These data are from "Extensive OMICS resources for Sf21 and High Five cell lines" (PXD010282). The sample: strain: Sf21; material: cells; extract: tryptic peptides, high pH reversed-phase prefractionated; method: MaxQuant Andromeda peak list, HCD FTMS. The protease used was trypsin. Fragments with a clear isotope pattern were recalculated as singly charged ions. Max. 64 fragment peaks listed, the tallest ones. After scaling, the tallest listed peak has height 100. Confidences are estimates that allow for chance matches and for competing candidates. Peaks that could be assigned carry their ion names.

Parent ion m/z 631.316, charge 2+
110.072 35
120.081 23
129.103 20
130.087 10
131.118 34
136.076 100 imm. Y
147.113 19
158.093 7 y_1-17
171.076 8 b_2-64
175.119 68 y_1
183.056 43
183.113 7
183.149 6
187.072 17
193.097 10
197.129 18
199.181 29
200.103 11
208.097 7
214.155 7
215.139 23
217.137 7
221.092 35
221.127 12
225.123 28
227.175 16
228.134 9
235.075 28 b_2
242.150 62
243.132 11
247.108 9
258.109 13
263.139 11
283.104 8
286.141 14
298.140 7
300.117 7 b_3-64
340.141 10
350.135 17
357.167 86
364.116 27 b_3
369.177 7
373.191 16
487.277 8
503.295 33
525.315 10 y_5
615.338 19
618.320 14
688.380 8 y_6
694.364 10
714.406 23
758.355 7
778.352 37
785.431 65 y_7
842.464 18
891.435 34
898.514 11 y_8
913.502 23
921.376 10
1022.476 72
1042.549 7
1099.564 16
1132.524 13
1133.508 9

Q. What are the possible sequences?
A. M[+15.9949]SELPYGPPVR
Confidence: very high
Runners-up: -

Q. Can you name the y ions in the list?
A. y1, y5, y6, y7 and y8.